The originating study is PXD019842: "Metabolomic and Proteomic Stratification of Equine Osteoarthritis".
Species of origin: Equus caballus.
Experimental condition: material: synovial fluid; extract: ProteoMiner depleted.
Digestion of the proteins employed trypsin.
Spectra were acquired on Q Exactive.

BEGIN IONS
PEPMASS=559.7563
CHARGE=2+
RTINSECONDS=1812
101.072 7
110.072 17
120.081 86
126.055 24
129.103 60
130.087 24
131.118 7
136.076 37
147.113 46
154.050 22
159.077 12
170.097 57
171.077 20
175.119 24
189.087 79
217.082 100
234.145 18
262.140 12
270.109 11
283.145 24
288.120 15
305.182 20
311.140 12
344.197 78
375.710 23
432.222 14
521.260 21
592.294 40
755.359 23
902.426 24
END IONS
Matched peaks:
- y1+, 147.11
- y2+, 234.15
- y3+, 305.18
- y5+, 521.26
- y6+, 592.29
- y7+, 755.36
- y8+, 902.43
- b2+, 217.08
- y1-H2O+, 129.10
- y1-NH3+, 130.09
- a2+, 189.09
- int(AS), 159.08
- int(ASE-H2O), 270.11
- int(FY-CO), 283.15
- int(ASE), 288.12
- int(FY), 311.14
- F immonium, 120.08
- Y immonium, 136.08
Top hit: SEFYASEASK
ID confidence: 0.99
Mods: none | Monoisotopic mass: 1117.4928 Da | Mass error: +4.7 ppm | Share of listed intensity explained: 68% | Measured neutral mass: 1117.498 Da | Order taken from the database: S1-E2, S6-E7